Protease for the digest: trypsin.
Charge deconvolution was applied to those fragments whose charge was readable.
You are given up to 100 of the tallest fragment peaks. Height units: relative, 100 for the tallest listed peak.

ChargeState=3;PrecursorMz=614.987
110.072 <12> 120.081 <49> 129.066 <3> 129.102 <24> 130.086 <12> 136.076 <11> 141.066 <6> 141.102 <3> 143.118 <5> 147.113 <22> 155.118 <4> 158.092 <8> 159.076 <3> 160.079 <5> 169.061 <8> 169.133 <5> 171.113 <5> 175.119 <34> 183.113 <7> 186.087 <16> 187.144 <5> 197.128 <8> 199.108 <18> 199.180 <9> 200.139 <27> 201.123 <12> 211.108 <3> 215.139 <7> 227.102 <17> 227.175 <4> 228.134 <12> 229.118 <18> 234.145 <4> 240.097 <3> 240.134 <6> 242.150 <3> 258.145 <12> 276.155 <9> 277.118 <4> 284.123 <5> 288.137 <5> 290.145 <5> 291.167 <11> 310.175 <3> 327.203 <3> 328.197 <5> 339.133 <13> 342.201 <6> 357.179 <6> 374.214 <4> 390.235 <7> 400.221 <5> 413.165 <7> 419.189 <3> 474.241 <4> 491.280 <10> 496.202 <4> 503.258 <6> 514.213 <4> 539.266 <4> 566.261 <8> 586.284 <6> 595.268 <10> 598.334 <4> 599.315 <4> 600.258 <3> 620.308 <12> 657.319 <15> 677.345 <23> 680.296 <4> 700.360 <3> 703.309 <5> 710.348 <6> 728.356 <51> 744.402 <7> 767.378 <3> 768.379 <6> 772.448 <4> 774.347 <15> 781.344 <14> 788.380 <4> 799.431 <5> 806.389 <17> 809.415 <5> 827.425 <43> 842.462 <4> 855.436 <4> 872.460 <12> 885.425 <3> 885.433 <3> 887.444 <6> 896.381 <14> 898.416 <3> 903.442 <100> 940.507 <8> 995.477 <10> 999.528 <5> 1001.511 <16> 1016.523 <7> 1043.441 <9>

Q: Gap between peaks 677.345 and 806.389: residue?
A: The match is glutamate (E): gap 129.044, residue mass 129.043.

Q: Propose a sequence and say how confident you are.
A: KN[+0.9840]GVEGAAVLPEGETVGSK
Probability: 98%

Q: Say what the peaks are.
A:
| m/z | ion |
|---|---|
| 147.113 | y1 |
| 234.145 | y2 |
| 291.167 | y3 |
| 390.235 | y4 |
| 491.280 | y5 |
| 677.345 | y7 |
| 806.389 | y8 |
| 903.442 | y9 |
| 1016.523 | y10 |
| 400.221 | b4 |
| 586.284 | b6 |
| 657.319 | b7 |
| 728.356 | b8 |
| 827.425 | b9 |
| 940.507 | b10 |
| 129.102 | y1-H2O |
| 130.086 | y1-NH3 |
| 788.380 | y8-H2O |
| 885.433 | y9-H2O |
| 227.102 | b2-NH3 |
| 284.123 | b3-NH3 |
| 710.348 | b8-H2O |
| 809.415 | b9-H2O |
| 768.379 | b16-NH3²⁺ |
| 700.360 | a8 |
| 799.431 | a9 |
| 240.134 | int TVG-H2O |
| 242.150 | int AAV |
| 258.145 | int TVG |
| 357.179 | int VEGA |
| 413.165 | int PEGE |
| 514.213 | int PEGET |